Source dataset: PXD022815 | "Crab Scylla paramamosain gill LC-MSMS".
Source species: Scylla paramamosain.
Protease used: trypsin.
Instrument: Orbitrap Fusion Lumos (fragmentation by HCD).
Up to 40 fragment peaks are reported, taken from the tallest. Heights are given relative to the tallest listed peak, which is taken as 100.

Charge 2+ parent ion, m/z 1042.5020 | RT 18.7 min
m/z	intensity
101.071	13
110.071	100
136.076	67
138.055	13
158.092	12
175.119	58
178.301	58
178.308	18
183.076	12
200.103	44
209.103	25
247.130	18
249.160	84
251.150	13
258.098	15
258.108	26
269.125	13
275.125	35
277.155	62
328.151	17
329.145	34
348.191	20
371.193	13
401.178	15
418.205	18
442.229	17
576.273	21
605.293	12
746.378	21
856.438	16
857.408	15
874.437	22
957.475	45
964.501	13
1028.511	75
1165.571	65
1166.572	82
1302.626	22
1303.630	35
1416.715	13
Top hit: YLAQELHHAM(ox)QGIGTNER
Chance of being right: 90%
PTMs: oxidation on M10 | Theoretical neutral mass: 2082.9905 Da | Error: -0.5 ppm | Matched intensity: 83% | Bond coverage: 8 of 17 | Order not shown by the fragments: Y1-L2, Q4-E5, L6-M10, G12-I13, G14-T15, N16-E17
Labelled peaks: 175.119 y1; 418.205 y3; 576.273 y5; 746.378 y7; 874.437 y8; 277.155 b2; 348.191 b3; 605.293 b5; 158.092 y1-NH3; 401.178 y3-NH3; 857.408 y8-NH3; 957.475 y9-CH4SO; 1028.511 y10-CH4SO; 1165.571 y11-CH4SO; 1302.626 y12-CH4SO; 249.160 a2; 200.103 int. AQ; 209.103 int. HA; 247.130 int. HH-CO; 251.150 int. LH; 258.108 int. QE; 275.125 int. HH; 329.145 int. AQE; 371.193 int. QEL; 442.229 int. LAQE; 101.071 immonium Q; 110.071 immonium H; 136.076 immonium Y; 1166.572 y11-CH4SO+i